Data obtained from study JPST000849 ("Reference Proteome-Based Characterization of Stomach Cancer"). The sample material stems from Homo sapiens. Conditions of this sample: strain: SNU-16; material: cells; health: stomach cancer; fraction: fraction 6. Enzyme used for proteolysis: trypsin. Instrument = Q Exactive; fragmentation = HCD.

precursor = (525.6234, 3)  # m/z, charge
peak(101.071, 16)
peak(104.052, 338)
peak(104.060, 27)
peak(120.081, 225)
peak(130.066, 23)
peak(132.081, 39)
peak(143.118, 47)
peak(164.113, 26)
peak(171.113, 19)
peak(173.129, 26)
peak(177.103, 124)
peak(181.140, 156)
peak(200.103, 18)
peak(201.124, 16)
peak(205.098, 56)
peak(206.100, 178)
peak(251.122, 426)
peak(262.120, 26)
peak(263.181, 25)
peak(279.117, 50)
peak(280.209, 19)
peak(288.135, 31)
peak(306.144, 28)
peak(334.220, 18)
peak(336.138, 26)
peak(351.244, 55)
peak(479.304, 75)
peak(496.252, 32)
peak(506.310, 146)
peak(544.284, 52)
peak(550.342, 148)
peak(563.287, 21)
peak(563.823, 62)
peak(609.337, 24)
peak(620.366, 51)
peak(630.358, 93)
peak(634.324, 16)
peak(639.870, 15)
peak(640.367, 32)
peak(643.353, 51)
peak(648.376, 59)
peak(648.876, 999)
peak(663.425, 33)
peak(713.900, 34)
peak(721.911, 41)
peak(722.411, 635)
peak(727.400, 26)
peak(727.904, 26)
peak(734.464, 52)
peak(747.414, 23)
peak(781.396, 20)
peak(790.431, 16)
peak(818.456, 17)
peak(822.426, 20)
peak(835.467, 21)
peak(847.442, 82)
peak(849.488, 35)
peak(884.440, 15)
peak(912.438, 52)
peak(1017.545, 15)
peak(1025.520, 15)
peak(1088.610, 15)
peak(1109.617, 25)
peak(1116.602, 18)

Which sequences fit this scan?
MFGIDR[Label:13C(6)]DAIAQAVR[Label:13C(6)]
Confidence: confident, 99%

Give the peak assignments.
181.140 -> y1 +R[Label:13C(6)], 280.209 -> y2 +V, 351.244 -> y3 +A, 479.304 -> y4 +Q, 550.342 -> y5 +A, 663.425 -> y6 +I, 734.464 -> y7 +A, 849.488 -> y8 +D, 506.310 -> y9^2 +R[Label:13C(6)], 563.823 -> y10^2 +D, 620.366 -> y11^2 +I, 648.876 -> y12^2 +G, 722.411 -> y13^2 +F, 279.117 -> b2 +MF, 336.138 -> b3 +G, 912.438 -> b8, 1025.520 -> b9 +I, 164.113 -> y1-NH3, 263.181 -> y2-NH3, 334.220 -> y3-NH3, 1109.617 -> y10-NH3, 639.870 -> y12-H2O^2, 640.367 -> y12-NH3^2, 713.900 -> y13-NH3^2, 251.122 -> a2, 884.440 -> a8, 143.118 -> GI-CO internal, 171.113 -> GI internal, 177.103 -> FG-CO internal, 200.103 -> AQ internal, 205.098 -> FG internal, 101.071 -> imm. Q, 104.052 -> imm. M, 120.081 -> imm. F

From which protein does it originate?
Transketolase (TKT, P29401), residues 604 to 617.

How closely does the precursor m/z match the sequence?
Compared with the calculated m/z (525.6219), the error amounts to +2.9 ppm.

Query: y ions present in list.
y1, y2, y3, y4, y5, y6, y7, y8, y9, y10, y11, y12 and y13.